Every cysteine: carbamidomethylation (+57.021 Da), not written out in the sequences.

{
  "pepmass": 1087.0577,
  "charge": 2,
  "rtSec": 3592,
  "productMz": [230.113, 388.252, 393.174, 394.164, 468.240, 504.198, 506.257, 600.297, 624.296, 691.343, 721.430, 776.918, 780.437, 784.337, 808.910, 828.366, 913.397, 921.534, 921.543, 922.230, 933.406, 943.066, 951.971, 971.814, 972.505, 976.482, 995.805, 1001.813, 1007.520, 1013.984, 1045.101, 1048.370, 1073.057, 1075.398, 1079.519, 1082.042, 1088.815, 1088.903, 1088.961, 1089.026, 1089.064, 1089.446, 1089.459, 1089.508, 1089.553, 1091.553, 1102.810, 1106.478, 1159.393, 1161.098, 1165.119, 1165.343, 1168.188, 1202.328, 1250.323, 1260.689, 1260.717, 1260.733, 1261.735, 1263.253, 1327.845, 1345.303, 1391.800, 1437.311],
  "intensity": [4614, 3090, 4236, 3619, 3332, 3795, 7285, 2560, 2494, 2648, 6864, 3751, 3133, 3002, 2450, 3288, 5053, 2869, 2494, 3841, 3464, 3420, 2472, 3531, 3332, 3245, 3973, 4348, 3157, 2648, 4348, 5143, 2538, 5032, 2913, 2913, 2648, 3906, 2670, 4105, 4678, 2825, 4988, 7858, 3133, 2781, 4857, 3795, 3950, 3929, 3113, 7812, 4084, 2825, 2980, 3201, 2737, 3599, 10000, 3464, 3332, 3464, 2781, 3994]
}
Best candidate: TQYIDYEPEITVYGILQK
Est. probability: 0.99
Modified residues: none; Calculated monoisotopic mass: 2172.0991 Da; Mass error: +0.8 ppm; Share of listed intensity explained: 19%; From protein: Vitamin B12 import ATP-binding protein BtuD (NEF87_002720, A0ABY6HSE9); Observed mass: 2172.101 Da; Residues whose order the peaks leave open: T1-Q2, P8-I10, T11-V12, Y13-I15, L16-K18
Fragment assignments: {"b4": 506.257, "y6": 721.430, "b7": 913.397, "b2": 230.113, "b3": 393.174, "y13++": 776.918, "y16++": 972.505, "y3": 388.252, "b6": 784.337, "y11": 1260.717, "y8": 921.543}

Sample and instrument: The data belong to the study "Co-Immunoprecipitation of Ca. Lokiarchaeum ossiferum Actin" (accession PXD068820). Sample: Candidatus Lokiarchaeum ossiferum. Sample details: material: formaldehyde-crosslinked cell lysate; treatment: anti-Lokiactin antibody pull-down; extract: immunoprecipitation, on-bead digest. The proteins underwent trypsin digestion. Instrument of acquisition: timsTOF HT.